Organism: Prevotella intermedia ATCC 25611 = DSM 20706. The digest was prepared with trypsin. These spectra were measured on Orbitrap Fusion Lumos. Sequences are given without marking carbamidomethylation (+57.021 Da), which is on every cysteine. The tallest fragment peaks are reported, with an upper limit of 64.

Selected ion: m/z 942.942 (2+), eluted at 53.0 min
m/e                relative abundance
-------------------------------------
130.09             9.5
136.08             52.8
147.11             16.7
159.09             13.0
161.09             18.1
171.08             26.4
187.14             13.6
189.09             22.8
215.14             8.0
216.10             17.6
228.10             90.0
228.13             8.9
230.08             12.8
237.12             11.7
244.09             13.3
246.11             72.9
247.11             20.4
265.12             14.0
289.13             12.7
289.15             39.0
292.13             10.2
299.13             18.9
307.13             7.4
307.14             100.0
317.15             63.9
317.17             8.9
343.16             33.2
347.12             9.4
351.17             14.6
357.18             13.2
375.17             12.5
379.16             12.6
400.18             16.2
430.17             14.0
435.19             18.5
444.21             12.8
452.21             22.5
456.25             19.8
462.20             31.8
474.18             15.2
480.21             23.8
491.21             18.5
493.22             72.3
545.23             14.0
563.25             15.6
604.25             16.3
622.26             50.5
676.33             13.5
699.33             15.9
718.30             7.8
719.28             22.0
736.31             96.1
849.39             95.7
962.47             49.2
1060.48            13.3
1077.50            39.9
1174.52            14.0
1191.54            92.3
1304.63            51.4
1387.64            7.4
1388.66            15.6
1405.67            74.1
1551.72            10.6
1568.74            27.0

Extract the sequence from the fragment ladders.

At charge 2+, a precursor m/z of 942.942 gives a neutral mass of 1883.869 Da.

We read the y series from the C-terminus, starting from water plus a proton (19.018):
y1 147.11: +128.09 = K
y2 307.14: +160.03 = C(+57.02)
y3 493.22: +186.08 = W
y4 622.26: +129.04 = E
y5 736.31: +114.05 = N
y6 849.39: +113.08 = L/I
y7 962.47: +113.08 = L/I
y8 1077.50: +115.03 = D
y9 1191.54: +114.04 = N
y10 1304.63: +113.09 = L/I
y11 1405.67: +101.04 = T
y12 1568.74: +163.07 = Y
MH+ - last y ion: 316.14 = a mass that would fit C(+57.02) + R

The b series goes from the N-terminus, and its starting value is a proton (1.007):
b2 189.09: +188.08 = a mass that would fit S + T
b3 246.11: +57.02 = G
b4 317.15: +71.04 = A
b5 480.21: +163.06 = Y

From these steps alone: (188.08 Da)GAYTLNDLLNEWCK. Mass does not tell L from I, so L stands for either.

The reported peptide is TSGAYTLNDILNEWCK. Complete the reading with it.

188.08 Da is TS, whose residues add up to 188.080.
Calculated mass 1883.872 Da; observed 1883.869 Da.

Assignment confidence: almost certain
Fragment annotation:
147.11  y1+
307.14  y2+
493.22  y3+
622.26  y4+
736.31  y5+
849.39  y6+
962.47  y7+
1077.50  y8+
1191.54  y9+
1304.63  y10+
1405.67  y11+
1568.74  y12+
189.09  b2+
246.11  b3+
317.15  b4+
480.21  b5+
130.09  y1-NH3+
289.13  y2-H2O+
604.25  y4-H2O+
719.28  y5-NH3+
1060.48  y8-NH3+
1174.52  y9-NH3+
1388.66  y11-NH3+
1551.72  y12-NH3+
171.08  b2-H2O+
228.10  b3-H2O+
299.13  b4-H2O+
462.20  b5-H2O+
563.25  b6-H2O+
676.33  b7-H2O+
161.09  a2+
289.15  a4+
452.21  a5+
187.14  internal-TL-CO
215.14  internal-TL
216.10  internal-SGA
228.13  internal-LN
230.08  internal-ND
237.12  internal-YT-CO
244.09  internal-NE
247.11  internal-YT-H2O
265.12  internal-YT
292.13  internal-GAY
343.16  internal-LND
347.12  internal-WC
357.18  internal-LNE
379.16  internal-SGAY
430.17  internal-NEW
444.21  internal-TLND
456.25  internal-LNDI
136.08  immonium Y
159.09  immonium W